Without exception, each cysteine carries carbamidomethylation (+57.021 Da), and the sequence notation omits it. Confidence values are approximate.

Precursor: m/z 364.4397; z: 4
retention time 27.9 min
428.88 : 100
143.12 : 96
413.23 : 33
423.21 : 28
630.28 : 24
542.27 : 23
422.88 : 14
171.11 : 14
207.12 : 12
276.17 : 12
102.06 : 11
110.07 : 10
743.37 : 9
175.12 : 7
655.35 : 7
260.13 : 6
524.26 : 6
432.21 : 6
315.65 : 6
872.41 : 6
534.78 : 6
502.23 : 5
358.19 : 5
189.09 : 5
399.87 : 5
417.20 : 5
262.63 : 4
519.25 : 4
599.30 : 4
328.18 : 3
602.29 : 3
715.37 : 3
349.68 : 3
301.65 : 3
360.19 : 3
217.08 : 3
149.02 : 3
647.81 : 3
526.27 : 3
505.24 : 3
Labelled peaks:
175.12 y_1 +R
276.17 y_2 +T
413.23 y_3 +H
207.12 y_3²⁺
542.27 y_4 +E
655.35 y_5 +L
328.18 y_5²⁺
534.78 y_8²⁺ +REQ
599.30 y_9²⁺ +E
399.87 y_9³⁺
428.88 y_10³⁺ +S
171.11 b_2 +GL
524.26 y_4-H2O
262.63 y_4-H2O²⁺
526.27 b_5-NH3
143.12 a_2
189.09 int(SE-CO)
217.08 int(SE)
502.23 int(SERE)
102.06 E immonium
110.07 H immonium
Hits: {"GLSEREQLEHTR": "99%"}
Modifications: none; Intensity explained: 73%; Bond coverage: 8 of 11; Source protein: Chromodomain-helicase-DNA-binding protein 1 (CHD1, O14646); Organism: Homo sapiens; Neutral mass: 1453.730 Da

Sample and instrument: The sample derives from Homo sapiens. Conditions of this sample: extract: K-GG peptide immunoprecipitation; treatment: none. Digestion of the proteins employed trypsin. Fragment ions were generated by HCD.